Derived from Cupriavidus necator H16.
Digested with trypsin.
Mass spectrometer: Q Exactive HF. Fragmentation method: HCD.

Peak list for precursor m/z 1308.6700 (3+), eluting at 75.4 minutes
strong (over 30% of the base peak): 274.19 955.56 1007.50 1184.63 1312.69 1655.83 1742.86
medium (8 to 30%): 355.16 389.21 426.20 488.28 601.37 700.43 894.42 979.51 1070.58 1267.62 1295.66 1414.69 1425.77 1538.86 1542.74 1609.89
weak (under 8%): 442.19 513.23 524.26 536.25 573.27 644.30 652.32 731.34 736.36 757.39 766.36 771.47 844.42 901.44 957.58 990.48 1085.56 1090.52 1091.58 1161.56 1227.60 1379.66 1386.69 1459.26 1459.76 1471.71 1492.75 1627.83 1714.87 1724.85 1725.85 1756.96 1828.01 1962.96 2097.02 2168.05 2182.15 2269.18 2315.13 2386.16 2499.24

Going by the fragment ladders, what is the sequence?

The precursor appears at m/z 1308.6700 with charge 3+; its neutral mass is 3922.988 Da.

For the y series, read from the C-terminus and start from water plus a proton (19.018):
y2 274.19: +255.17 = tentatively R + V, order unknown
y3 389.21: +115.02 = D
y4 488.28: +99.07 = V
y5 601.37: +113.09 = L/I
y6 700.43: +99.06 = V
y7 771.47: +71.04 = A
y9 955.56: +184.09 = tentatively P + S, order unknown
y10 1070.58: +115.02 = D
y11 1184.63: +114.05 = N
y12 1312.69: +128.06 = Q
y13 1425.77: +113.08 = L/I
y14 1538.86: +113.09 = L/I
y15 1609.89: +71.03 = A
y16 1756.96: +147.07 = F
y17 1828.01: +71.05 = A
y(n) 2182.15: +354.14 = an unresolved gap
y(n) 2269.18: +87.03 = S
Delta mass, final y ion to intact peptide (MH+): 1654.82 = an unresolved gap

b ions in order from the N-terminus, measured from a proton (1.007):
b(n) 524.26: +523.25 = an unresolved gap
b(n) 652.32: +128.06 = Q
b(n) 766.36: +114.04 = N
b(n) 894.42: +128.06 = Q
b(n) 1007.50: +113.08 = L/I
b(n) 1267.62: +260.12 = tentatively L/I + M(+15.99), or P + Y, order unknown
b(n) 1414.69: +147.07 = F
b(n) 1471.71: +57.02 = G
b(n) 1542.74: +71.03 = A
b(n) 1655.83: +113.09 = L/I
b(n) 1742.86: +87.03 = S
b(n) 2097.02: +354.16 = an unresolved gap
b(n) 2168.05: +71.03 = A
b(n) 2315.13: +147.08 = F
b(n) 2386.16: +71.03 = A
b(n) 2499.24: +113.08 = L/I

What the steps support is (523.25 Da)QNQL(260.12 Da)FGALS(354.16 Da)AFALLQND(184.09 Da)AVLVD(255.17 Da); they leave the rest open. Mass does not tell L from I, so L stands for either.

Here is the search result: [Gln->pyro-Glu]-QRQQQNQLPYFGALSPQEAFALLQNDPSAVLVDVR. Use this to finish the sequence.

The gap of 523.25 is [Gln->pyro-Glu]-QRQQ, calculated 523.250.
The gap of 260.12 is PY, calculated 260.116.
The gap of 354.16 is PQE, calculated 354.154.
The gap of 184.09 is PS, calculated 184.085.
The gap of 255.17 is VR, calculated 255.170.
Peptide mass: 3922.997 Da (calculated).

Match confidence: 99%
Interpreted peaks:
274.19: y2
389.21: y3
488.28: y4
601.37: y5
700.43: y6
771.47: y7
955.56: y9
1070.58: y10
1184.63: y11
1312.69: y12
1425.77: y13
1538.86: y14
1609.89: y15
1756.96: y16
1828.01: y17
2182.15: y20
1091.58: y20(2+)
2269.18: y21
1459.26: y27(2+)
524.26: b4
652.32: b5
766.36: b6
894.42: b7
1007.50: b8
1267.62: b10
1414.69: b11
1471.71: b12
736.36: b12(2+)
1542.74: b13
1655.83: b14
1742.86: b15
2097.02: b18
2168.05: b19
2315.13: b20
2386.16: b21
2499.24: b22
1295.66: y12-NH3
1627.83: y30-H2O(2+)
990.48: b8-NH3
1724.85: b15-H2O
1725.85: b15-NH3
979.51: a8
1386.69: a11
1714.87: a15
355.16: int. PQE
426.20: int. PQEA
442.19: int. SPQE
536.25: int. PYFGA
573.27: int. PQEAF
644.30: int. PQEAFA
1459.76: y27(2+) M+1